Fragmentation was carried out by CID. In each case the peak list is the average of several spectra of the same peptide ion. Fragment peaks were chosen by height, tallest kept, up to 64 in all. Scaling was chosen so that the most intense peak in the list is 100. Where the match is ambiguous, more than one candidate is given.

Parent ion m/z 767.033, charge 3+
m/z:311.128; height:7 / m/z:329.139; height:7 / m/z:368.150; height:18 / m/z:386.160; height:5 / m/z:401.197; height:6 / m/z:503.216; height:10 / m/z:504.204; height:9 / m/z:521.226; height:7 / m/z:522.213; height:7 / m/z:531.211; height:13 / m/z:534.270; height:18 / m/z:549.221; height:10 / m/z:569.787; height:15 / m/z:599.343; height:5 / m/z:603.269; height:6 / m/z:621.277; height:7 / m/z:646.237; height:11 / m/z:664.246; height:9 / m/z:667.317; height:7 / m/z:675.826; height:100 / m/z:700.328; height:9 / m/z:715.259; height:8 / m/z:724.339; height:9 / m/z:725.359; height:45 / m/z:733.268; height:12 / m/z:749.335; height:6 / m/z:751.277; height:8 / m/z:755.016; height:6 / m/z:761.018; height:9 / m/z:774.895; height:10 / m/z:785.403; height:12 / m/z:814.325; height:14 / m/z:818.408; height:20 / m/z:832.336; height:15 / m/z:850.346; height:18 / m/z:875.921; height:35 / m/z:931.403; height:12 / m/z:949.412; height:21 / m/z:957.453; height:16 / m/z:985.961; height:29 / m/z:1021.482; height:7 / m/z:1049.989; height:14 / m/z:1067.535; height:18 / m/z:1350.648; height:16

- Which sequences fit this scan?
  1) EAGAGYDSVVPDAPNAGEHTLTK, 99%

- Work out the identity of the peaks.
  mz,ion
311.128,b4-H2O+
329.139,b4+
368.150,b5-H2O+
386.160,b5+
401.197,int. DSVV
521.226,a6+
531.211,b6-H2O+
534.270,y10++
549.221,b6+
569.787,y11++
599.343,y5+
646.237,b7-H2O+
664.246,b7+
667.317,y13-NH3++
675.826,y13++
700.328,y21+++
725.359,y14++
733.268,b8-H2O+
751.277,b8+
761.018,prec-H2O+++
774.895,y15++
785.403,y7+
818.408,y16++
832.336,b9-H2O+
850.346,b9+
875.921,y17++
931.403,b10-H2O+
949.412,b10+
957.453,y18++
985.961,y19++
1021.482,y20++
1049.989,y21++
1067.535,y10+
1350.648,y13+